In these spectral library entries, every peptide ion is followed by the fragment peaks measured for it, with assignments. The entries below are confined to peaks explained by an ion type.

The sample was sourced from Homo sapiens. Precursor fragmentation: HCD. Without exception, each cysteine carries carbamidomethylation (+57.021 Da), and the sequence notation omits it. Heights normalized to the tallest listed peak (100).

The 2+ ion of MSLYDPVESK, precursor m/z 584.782
  102.06:10 Imm-E
  104.05:42 Imm-M
  129.10:53 y1-H2O
  130.09:13 y1-NH3
  136.08:24 Imm-Y
  147.11:23 y1
  169.13:8 internal-PV-CO
  173.13:25 internal-SL-CO
  191.09:29 a2
  197.13:14 internal-PV
  201.07:16 b2-H2O
  201.12:17 internal-SL
  219.08:24 b2
  229.12:5 internal-VE
  234.15:16 y2
  312.16:7 internal-DPV
  314.15:28 b3-H2O
  326.17:17 internal-PVE
  332.16:7 b3
  345.18:14 y3-H2O
  363.19:18 y3
  413.20:9 internal-PVES
  441.20:11 internal-DPVE
  541.30:7 y5-H2O
  559.31:100 y5
  674.34:29 y6
  837.40:37 y7
  950.49:19 y8
  1037.52:25 y9
Match probability: 99%

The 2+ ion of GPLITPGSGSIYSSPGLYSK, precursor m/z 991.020
  127.09:4 a2
  129.10:11 y1-H2O
  136.08:7 Imm-Y
  147.11:10 y1
  155.08:27 b2
  240.17:9 a3
  256.13:5 internal-TPG
  268.16:42 b3
  353.25:33 a4
  369.21:34 internal-ITPG
  381.25:9 b4
  397.21:6 y3
  454.30:21 a5
  482.30:32 b5
  664.37:34 y6
  750.37:31 y15++
  800.89:8 y16++
  838.43:19 y8
  1001.49:26 y9
  1402.69:10 y14
  1499.73:100 y15
  1600.78:39 y16
Match probability: 99%